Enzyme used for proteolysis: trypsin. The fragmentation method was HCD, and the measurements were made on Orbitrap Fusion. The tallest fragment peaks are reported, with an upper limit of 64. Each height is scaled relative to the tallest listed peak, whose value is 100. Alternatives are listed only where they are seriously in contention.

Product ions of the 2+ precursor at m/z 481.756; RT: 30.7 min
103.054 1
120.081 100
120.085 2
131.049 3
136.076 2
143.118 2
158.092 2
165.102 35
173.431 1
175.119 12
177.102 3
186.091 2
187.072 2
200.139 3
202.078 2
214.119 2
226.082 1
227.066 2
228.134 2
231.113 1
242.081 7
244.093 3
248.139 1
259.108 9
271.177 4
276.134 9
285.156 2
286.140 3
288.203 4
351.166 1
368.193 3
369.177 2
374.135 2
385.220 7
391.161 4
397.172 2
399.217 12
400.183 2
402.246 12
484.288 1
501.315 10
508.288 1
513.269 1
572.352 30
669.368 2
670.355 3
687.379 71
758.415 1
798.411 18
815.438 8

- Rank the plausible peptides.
  FQDAVNLR
Confidence: 0.99
Next best: -

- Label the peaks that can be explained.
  {"imm. F": 120.081, "y6": 687.379, "y5": 572.352, "y7-NH3": 798.411, "y7-H2O 2+": 399.217, "y3": 402.246, "y1": 175.119, "y4": 501.315, "b2": 276.134, "b2-NH3": 259.108, "y7": 815.438, "y3-NH3": 385.220, "y2": 288.203, "b3": 391.161, "y2-NH3": 271.177, "internal-QD": 244.093, "y6-NH3": 670.355, "internal-DAV": 286.140, "internal-NL-CO": 200.139, "internal-DAVN": 400.183, "internal-AVN": 285.156, "y1-NH3": 158.092, "internal-DA": 187.072, "internal-VN": 214.119, "b3-NH3": 374.135, "internal-NL": 228.134, "y6-H2O": 669.368, "y4-NH3": 484.288, "a2": 248.139}

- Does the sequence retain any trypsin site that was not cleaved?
  None present.

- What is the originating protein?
  ATP-dependent 6-phosphofructokinase (pfkmb, A0A1S3LCK1, Salmo salar), residues 365 to 372.

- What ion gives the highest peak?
  m/z 120.081 is due to imm. F, that is, the immonium ion of phenylalanine.